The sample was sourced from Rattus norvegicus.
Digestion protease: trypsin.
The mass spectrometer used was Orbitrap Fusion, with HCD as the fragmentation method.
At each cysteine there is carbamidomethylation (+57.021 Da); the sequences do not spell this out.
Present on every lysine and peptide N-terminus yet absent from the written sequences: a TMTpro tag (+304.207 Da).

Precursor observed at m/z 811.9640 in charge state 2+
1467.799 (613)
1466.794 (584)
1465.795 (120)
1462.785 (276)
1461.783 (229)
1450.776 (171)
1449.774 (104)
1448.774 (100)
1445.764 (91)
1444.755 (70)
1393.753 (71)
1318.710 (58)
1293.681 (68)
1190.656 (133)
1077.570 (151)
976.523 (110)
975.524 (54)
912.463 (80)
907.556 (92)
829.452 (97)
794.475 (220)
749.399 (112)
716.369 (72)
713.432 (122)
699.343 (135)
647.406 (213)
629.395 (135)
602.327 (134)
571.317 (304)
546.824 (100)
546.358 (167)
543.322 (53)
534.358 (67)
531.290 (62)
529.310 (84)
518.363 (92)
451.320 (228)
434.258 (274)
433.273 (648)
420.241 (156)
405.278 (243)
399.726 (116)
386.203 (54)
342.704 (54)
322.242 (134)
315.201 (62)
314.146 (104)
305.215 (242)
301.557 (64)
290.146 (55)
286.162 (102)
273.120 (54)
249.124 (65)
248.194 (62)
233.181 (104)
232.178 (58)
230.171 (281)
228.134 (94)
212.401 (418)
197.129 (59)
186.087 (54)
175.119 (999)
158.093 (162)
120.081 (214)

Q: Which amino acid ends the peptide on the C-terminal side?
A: R = arginine.

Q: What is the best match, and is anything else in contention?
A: QITFLNAQIDR, very high

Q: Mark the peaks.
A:
175.119 y1
433.273 b1
405.278 a1
305.215 tag ion
794.475 b4
120.081 imm. F
647.406 b3
546.358 b2
158.093 y1-17
1077.570 y9
699.343 y6-17
629.395 b3-18
602.327 y5
1190.656 y10
976.523 y8
314.146 internal NAQ
829.452 y7
228.134 internal LN
518.363 a2
907.556 b5
716.369 y6
249.124 internal TF
531.290 y4
290.146 y2
273.120 y2-17
386.203 y3-17
186.087 internal NA

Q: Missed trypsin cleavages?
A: No missed sites.

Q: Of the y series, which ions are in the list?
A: y1, y2, y4, y5, y6, y7, y8, y9 and y10.

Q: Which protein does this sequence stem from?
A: RCG20857 (rCG_20857, A6JDP6), residues 229 to 239 (shared; other genes: 1).

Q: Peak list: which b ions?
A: b1, b2, b3, b4 and b5.